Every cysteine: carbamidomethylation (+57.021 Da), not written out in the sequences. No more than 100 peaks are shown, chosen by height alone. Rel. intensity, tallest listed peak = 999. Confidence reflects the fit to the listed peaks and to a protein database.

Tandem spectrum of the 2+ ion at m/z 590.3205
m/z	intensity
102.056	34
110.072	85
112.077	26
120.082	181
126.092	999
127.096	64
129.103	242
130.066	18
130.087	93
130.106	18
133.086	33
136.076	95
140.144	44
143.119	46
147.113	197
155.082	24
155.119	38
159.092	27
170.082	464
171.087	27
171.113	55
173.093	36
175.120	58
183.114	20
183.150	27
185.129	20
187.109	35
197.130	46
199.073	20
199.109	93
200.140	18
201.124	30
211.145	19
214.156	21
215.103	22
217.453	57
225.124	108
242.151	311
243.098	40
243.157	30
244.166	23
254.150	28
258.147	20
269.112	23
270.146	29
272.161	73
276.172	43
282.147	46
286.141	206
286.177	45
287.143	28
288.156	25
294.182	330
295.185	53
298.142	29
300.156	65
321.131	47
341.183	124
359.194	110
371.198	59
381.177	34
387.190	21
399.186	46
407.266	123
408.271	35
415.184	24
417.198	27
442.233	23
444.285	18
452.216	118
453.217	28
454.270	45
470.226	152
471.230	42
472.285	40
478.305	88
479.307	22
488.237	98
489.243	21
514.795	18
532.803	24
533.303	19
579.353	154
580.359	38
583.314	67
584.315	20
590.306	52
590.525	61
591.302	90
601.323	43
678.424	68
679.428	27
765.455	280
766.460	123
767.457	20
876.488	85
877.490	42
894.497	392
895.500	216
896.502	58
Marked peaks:
147.11,y1
294.18,y2
407.27,y3
478.31,y4
579.35,y5
678.42,y6
765.46,y7
894.50,y8
286.14,b2
415.18,b3
387.19,b7++
129.10,y1-H2O
130.09,y1-NH3
276.17,y2-H2O
876.49,y8-H2O
269.11,b2-NH3
258.15,a2
254.15,int VTA-H2O
270.15,int SVT-H2O
272.16,int VTA
286.18,int TAI
288.16,int SVT
359.19,int SVTA
417.20,int ESVT
102.06,immonium E
120.08,immonium F
130.11,y1-H2O M+1
287.14,b2 M+1
295.19,y2 M+1
408.27,y3 M+1
479.31,y4 M+1
580.36,y5 M+1
679.43,y6 M+1
766.46,y7 M+1
767.46,y7 M+2
877.49,y8-H2O M+1
895.50,y8 M+1
896.50,y8 M+2
Peptide call: AK[Malonyl]ESVTAIFK - 0.99
PTMs: malonylation on K2; Chemical formula: C53H86N12O18; Calculated mass: 1178.6183 Da; Explained intensity: 45%; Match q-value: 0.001; Observed mass: 1178.626 Da

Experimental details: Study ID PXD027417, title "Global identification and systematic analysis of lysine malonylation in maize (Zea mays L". The material is from Zea mays. Sample conditions: strain: Qingnong-11; material: young leaves; time: four-leaf stage; setting: greenhouse, 25 °C; extract: anti-malonyllysine antibody enrichment of tryptic peptides. The peptides result from digestion with trypsin. Instrument: Q Exactive Plus (fragmentation by HCD).